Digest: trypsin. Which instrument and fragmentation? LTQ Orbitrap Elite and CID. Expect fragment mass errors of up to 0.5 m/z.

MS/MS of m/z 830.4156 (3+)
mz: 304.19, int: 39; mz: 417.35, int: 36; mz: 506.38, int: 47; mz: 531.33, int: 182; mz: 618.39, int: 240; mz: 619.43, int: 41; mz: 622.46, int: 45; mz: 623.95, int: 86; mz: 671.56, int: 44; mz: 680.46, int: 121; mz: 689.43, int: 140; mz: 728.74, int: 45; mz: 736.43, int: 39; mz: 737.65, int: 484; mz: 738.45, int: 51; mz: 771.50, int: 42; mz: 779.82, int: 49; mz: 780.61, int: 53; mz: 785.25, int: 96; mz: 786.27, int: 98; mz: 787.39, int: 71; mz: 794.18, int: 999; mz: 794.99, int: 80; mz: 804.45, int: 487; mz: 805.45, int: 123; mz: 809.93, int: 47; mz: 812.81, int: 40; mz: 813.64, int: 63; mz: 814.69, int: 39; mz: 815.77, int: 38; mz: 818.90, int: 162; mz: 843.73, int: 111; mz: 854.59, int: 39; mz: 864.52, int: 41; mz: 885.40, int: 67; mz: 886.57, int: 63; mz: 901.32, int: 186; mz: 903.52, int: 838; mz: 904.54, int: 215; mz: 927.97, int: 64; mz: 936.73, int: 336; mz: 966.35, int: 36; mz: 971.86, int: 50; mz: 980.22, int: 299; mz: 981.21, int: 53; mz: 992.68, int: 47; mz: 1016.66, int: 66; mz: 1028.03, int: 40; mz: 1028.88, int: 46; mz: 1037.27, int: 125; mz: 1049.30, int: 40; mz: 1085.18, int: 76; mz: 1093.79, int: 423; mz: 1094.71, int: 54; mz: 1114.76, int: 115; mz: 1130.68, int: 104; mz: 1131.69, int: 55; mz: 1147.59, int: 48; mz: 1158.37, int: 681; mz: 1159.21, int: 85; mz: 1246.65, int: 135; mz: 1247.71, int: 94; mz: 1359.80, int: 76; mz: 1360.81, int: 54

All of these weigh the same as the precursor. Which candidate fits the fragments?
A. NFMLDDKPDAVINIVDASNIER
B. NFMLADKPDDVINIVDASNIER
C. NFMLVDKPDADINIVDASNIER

Choice A (NFMLDDKPDAVINIVDASNIER). The number of matched b and y ions is 32 for A, 30 for B and 29 for C.

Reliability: 99%
Annotation: b14^2 = 794.18, y8 = 903.52, b21^2 = 1158.37, y7 = 804.45, b13^2 = 737.65, b20^2 = 1093.79, b17^2 = 936.73, b18^2 = 980.22, y5 = 618.39, y8 M+1 = 904.54, b16^2 = 901.32, y4 = 531.33, y6 = 689.43, b11 = 1246.65, b19^2 = 1037.27, y7 M+1 = 805.45, b12^2 = 680.46, y20^2 = 1114.76, b15^2 = 843.73, y10 = 1130.68, b14-H2O^2 = 785.25, b11 M+1 = 1247.71, b11^2 or y17^3 = 623.95, b12 = 1359.80, y8-H2O = 885.40, y9 = 1016.66, y15^2 = 813.64, y10 M+1 = 1131.69, b12 M+1 = 1360.81, b10 = 1147.59, b4 = 506.38, y18^2 = 992.68, y11^2 = 622.46, b7 = 864.52, y5 M+1 = 619.43, y19^2 = 1049.30, b19-H2O^2 = 1028.03, y2 = 304.19, b6 = 736.43, y3 = 417.35